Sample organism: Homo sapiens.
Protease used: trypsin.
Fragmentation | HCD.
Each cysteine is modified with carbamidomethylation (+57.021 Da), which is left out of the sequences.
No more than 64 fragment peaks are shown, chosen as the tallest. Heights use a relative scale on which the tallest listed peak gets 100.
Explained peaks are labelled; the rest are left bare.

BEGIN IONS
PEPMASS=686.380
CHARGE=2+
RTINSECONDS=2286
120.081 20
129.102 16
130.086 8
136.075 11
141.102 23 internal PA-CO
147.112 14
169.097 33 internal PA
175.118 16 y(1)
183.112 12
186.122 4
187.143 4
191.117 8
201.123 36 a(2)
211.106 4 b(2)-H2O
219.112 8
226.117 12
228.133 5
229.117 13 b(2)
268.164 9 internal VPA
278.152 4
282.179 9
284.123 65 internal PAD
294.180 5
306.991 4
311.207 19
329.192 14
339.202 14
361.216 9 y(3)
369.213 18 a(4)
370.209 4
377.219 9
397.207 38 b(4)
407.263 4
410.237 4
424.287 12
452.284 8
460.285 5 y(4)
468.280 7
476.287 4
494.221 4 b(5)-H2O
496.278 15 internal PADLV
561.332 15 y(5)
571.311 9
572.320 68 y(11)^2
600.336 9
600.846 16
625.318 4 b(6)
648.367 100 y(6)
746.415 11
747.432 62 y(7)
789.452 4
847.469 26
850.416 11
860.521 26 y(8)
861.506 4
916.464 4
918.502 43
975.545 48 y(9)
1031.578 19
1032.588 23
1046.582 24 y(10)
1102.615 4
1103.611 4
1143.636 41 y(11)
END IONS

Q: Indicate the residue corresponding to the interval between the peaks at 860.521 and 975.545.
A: The gap is 115.024, which matches aspartate (D), residue mass 115.027.

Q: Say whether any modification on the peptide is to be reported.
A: No, none.

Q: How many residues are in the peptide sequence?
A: Residues: 13.

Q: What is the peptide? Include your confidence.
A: {"EVPADLVSTVSVR": "99%"}

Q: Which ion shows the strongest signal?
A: m/z 648.367 is assigned as y(6), that is, the last 6 residues (STVSVR), charge 1+.